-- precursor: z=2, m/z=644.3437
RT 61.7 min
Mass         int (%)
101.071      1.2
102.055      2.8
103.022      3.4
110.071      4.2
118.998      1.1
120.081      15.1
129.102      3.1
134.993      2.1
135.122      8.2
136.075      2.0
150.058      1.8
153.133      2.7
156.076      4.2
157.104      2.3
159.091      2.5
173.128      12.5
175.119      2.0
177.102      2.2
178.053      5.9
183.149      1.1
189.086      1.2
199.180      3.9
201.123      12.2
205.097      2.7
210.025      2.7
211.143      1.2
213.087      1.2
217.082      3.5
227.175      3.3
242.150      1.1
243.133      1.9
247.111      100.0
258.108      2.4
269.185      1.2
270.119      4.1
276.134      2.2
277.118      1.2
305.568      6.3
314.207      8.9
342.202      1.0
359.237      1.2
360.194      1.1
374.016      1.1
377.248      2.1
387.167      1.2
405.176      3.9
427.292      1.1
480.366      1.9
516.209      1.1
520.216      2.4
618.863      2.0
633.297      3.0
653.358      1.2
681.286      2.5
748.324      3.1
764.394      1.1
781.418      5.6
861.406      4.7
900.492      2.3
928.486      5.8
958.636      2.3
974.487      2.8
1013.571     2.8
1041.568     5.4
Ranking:
- SLILLDLSYNH - probable, 90%
Mods: none
Calculated monoisotopic mass: 1286.6871 Da
Error: -11.0 ppm
Cleavages seen: 8 of 10
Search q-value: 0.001
Protein match: Fibromodulin (Fmod, P50608)
Location: 224-234
Measured neutral mass: 1286.673 Da
Peaks accounted for: 110.071 Imm-H; 136.075 Imm-Y; 156.076 y1; 173.128 a2; 201.123 b2; 270.119 y2; 314.207 b3; 342.202 internal LLD; 427.292 b4; 520.216 y4; 633.297 y5; 748.324 y6; 861.406 y7; 974.487 y8

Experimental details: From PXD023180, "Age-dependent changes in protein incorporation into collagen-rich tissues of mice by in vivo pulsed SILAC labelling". Organism(s): Mus musculus. The sample: treatment: pulsed SILAC heavy lysine diet. The proteins underwent trypsin digestion. Fragmentation was carried out by HCD.